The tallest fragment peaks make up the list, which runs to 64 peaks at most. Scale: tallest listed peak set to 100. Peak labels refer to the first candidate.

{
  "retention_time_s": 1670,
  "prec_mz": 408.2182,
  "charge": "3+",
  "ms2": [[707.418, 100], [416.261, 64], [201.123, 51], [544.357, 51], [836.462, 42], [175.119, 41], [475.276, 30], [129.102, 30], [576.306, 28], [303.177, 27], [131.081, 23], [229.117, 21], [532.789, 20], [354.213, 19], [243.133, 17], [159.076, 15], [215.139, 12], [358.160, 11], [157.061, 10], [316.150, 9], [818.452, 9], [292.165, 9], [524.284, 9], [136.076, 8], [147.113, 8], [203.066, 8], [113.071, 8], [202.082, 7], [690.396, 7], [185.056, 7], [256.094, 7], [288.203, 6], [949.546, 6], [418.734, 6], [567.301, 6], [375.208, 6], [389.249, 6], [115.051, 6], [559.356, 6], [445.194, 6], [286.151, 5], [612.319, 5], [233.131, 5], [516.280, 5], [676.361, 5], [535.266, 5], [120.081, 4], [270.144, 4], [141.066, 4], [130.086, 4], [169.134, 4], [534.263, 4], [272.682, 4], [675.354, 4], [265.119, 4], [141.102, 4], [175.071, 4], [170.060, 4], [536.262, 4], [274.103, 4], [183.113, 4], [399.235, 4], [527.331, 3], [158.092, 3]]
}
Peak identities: a2 at 131.08, imm Y at 136.08, b2-H2O at 141.07, y1-NH3 at 158.09, b2 at 159.08, int(SD-CO) at 175.07, y1 at 175.12, int(SD-H2O) at 185.06, int(DL-CO) at 201.12, int(SD) at 203.07, int(LE-CO) at 215.14, int(DL) at 229.12, int(LE) at 243.13, b3-H2O at 256.09, y4(2+) at 272.68, b3 at 274.10, y2-NH3 at 286.15, int(YK) at 292.17, y2 at 303.18, int(SDL) at 316.15, y5(2+) at 354.21, int(DLE) at 358.16, y3-NH3 at 399.24, y3 at 416.26, y6(2+) at 418.73, int(SDLE) at 445.19, y7(2+) at 475.28, y4-NH3 at 527.33, y8(2+) at 532.79, y4 at 544.36, y9-H2O(2+) at 567.30, y9(2+) at 576.31, y5-NH3 at 690.40, y5 at 707.42, y6-H2O at 818.45, y6 at 836.46, y7 at 949.55
Peptide call: ASDLEYKIQR (confident)
Formula: C53H87N15O18
Mass error: -2.1 ppm
Backbone bonds with an ion: 9 of 9
Source protein: U3 small nucleolar RNA-associated protein 6 homolog (UTP6, Q9NYH9)
Precursor neutral mass: 1221.633 Da
Residues the ladder does not order: none

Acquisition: The sample was obtained from Homo sapiens. Proteins were subjected to digestion with trypsin. MS/MS fragmentation: HCD.